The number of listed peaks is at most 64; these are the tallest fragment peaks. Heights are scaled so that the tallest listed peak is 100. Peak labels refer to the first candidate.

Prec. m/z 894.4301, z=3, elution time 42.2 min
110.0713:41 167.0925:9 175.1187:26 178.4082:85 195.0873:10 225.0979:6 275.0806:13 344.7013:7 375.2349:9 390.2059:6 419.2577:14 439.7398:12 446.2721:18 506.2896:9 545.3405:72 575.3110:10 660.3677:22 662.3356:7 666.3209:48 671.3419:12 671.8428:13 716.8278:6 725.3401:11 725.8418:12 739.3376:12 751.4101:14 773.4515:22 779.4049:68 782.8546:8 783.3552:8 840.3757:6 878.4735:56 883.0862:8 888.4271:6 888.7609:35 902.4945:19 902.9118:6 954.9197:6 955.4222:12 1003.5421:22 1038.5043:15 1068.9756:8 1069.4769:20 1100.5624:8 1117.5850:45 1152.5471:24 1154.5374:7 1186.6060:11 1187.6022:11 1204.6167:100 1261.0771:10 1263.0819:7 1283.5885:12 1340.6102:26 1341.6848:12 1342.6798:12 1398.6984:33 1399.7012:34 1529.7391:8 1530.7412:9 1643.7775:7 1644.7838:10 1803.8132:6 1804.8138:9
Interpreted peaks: 175.1187 (y(1)+ +R), 375.2349 (y(3)+ +SL), 446.2721 (y(4)+ +A), 545.3405 (y(5)+ +V), 660.3677 (y(6)+ +D), 773.4515 (y(7)+ +I), 902.4945 (y(8)+ +E), 1003.5421 (y(9)+ +T), 1117.5850 (y(10)+ +N), 1204.6167 (y(11)+ +S), 1341.6848 (y(12)+ +H), 671.3419 (y(12)++), 1398.6984 (y(13)+ +G), 1529.7391 (y(14)+ +M), 1643.7775 (y(15)+ +N), 1803.8132 (y(16)+ +C(cam)), 419.2577 (b(1)+ +(tmtpro)-N), 506.2896 (b(2)+ +S), 666.3209 (b(3)+ +C(cam)), 779.4049 (b(4)+ +I), 878.4735 (b(5)+ +V), 1038.5043 (b(6)+ +C(cam)), 1152.5471 (b(7)+ +N), 1283.5885 (b(8)+ +M), 1340.6102 (b(9)+ +G), 739.3376 (b(10)++ +H), 782.8546 (b(11)++ +S), 954.9197 (b(14)++ +NTE), 1068.9756 (b(16)++ +ID), 1100.5624 (y(10)-NH3+), 1186.6060 (y(11)-H2O+), 662.3356 (y(12)-H2O++), 751.4101 (a(4)+), 888.4271 (prec-H2O+++), 888.7609 (prec-NH3+++), 167.0925 (internal GH-CO), 195.0873 (internal GH), 225.0979 (internal HS), 275.0806 (internal C(cam)N), 110.0713 (imm(H)), 671.8428 (y(12)++ isotope), 783.3552 (b(11)++ isotope), 955.4222 (b(14)++ isotope), 1187.6022 (y(11)-H2O+ isotope), 1342.6798 (y(12)+ isotope), 1399.7012 (y(13)+ isotope), 1530.7412 (y(14)+ isotope), 1644.7838 (y(15)+ isotope), 1804.8138 (y(16)+ isotope)
Candidate sequences:
1. (tmtpro)-NSC(cam)IVC(cam)NMGHSNTEIDVASLR - near certain
Mods: a TMTpro tag on the N-terminus, carbamidomethylation on C3 and carbamidomethylation on C6
Formula: C102[13C]7H182N32[15N]2O38S3
Intensity explained: 83%
Bonds covered: 19 of 20
Protein: Adenosylhomocysteinase 3 (AHCYL2, Q96HN2)
Neutral mass: 2680.268 Da
Order not shown by the fragments: S19-L20

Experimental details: Organism of origin: Homo sapiens. Digested with trypsin. Peptides were fragmented with HCD and the spectra were recorded on Orbitrap Fusion Lumos.